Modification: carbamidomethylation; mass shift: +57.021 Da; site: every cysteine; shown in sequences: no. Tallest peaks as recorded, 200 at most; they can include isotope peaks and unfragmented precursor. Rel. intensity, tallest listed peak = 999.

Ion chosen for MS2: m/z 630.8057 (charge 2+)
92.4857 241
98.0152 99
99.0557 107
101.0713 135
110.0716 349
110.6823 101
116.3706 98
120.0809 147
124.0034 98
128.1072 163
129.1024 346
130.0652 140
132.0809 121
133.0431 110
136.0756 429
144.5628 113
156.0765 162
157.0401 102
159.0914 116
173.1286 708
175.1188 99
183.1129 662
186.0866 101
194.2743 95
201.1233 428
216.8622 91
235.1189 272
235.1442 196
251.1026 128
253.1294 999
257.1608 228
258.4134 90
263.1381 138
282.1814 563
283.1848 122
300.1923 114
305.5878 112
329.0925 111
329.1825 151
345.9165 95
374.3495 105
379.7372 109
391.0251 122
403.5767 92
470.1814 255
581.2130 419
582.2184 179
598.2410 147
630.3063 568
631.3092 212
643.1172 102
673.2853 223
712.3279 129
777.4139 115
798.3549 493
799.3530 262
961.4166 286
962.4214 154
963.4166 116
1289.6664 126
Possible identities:
#1 VTVYSIQGCPH (near certain, 99%)
Monoisotopic mass: 1259.5969 Da
Error: -0.0 ppm
Bond coverage: 7 of 10
Source protein: DEP domain-containing protein (zgc:152951, A0A8C4DD34)
Protein positions: 12-22
Observed mass: 1259.597 Da
Order not fixed by the main ion series: V1-T2, S5-I6, G8-C9
Matched peaks: imm(Q) = 101.0713; imm(H) = 110.0716; imm(C(cam)) = 133.0431; imm(Y) = 136.0756; y1 = 156.0765; a2 = 173.1286; b2-H2O = 183.1129; int(QG) = 186.0866; b2 = 201.1233; y2-H2O = 235.1189; int(VY-CO) = 235.1442; int(YS) = 251.1026; y2 = 253.1294; int(VY) = 263.1381; b3-H2O = 282.1814; b3-H2O isotope = 283.1848; b3 = 300.1923; int(SIQ) = 329.1825; y4 = 470.1814; y5-NH3 = 581.2130; y5-NH3 isotope = 582.2184; y5 = 598.2410; y7 = 798.3549; y7 isotope = 799.3530; y8 = 961.4166; y8 isotope = 962.4214; y8 2nd isotope = 963.4166

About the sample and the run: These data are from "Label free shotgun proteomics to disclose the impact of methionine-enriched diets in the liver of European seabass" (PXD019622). Sample: Dicentrarchus labrax. The sample: material: liver; time: 85 days of feeding. Enzyme used for proteolysis: trypsin. Analysis was carried out on Q Exactive.